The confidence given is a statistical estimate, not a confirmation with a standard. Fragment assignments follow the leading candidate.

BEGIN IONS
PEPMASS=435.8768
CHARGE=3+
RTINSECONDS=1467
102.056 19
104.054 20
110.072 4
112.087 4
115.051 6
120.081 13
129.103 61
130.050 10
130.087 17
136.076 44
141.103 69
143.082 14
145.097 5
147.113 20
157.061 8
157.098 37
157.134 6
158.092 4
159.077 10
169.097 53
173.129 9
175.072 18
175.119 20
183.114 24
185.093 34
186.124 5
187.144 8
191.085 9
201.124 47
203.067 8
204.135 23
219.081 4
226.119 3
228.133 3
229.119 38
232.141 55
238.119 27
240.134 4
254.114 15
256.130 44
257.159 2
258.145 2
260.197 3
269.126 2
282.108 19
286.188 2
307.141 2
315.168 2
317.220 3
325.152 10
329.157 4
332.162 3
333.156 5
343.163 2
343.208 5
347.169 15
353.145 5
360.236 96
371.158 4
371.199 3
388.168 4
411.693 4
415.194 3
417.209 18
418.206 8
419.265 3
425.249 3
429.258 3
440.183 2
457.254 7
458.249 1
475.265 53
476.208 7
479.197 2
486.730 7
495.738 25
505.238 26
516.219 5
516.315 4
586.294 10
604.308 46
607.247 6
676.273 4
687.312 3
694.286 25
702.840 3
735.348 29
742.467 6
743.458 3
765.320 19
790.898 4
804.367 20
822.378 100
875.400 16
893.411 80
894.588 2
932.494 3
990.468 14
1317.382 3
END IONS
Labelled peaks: 822.378 y7 | 360.236 y3 | 893.411 y8 | 141.103 int PA-CO | 129.103 y1-H2O | 475.265 y4 | 169.097 int PA | 201.124 a2 | 604.308 y5 | 256.130 int SPA | 229.119 b2 | 157.098 int SP-CO | 185.093 int SP | 735.348 y6 | 238.119 int SPA-H2O | 495.738 y9^2 | 804.367 y7-H2O | 104.054 immonium M | 147.113 y1 | 102.056 immonium E | 175.072 int DS-CO | 130.087 y1-NH3 | 875.400 y8-H2O | 990.468 y9 | 586.294 y5-H2O | 159.077 int AS | 191.085 int SM-CO | 203.067 int DS | 486.730 y9-H2O^2 | 457.254 y4-H2O | 343.208 y3-NH3 | 329.157 int N(+0.98)GR | 411.693 y7^2 | 112.087 immonium R-NH3 | 219.081 int SM | 371.158 int DSPA | 343.163 int SPAS | 286.188 y2-NH3
Hits:
1) IDSPASMEN(+0.98)GRK	0.99
Elemental formula: C52H88N16O21S
Calculated mass: 1304.6031 Da
Matched intensity: 67%
Bond coverage: 9 of 11
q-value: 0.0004
Residues whose order the peaks leave open: I1-D2, G10-R11

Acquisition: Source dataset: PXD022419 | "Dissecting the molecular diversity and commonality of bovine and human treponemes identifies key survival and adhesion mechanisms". Recorded for this sample: organism: Treponema sp. T19; material: cell pellet. The protease here was trypsin. Mass spectrometer used: Q Exactive.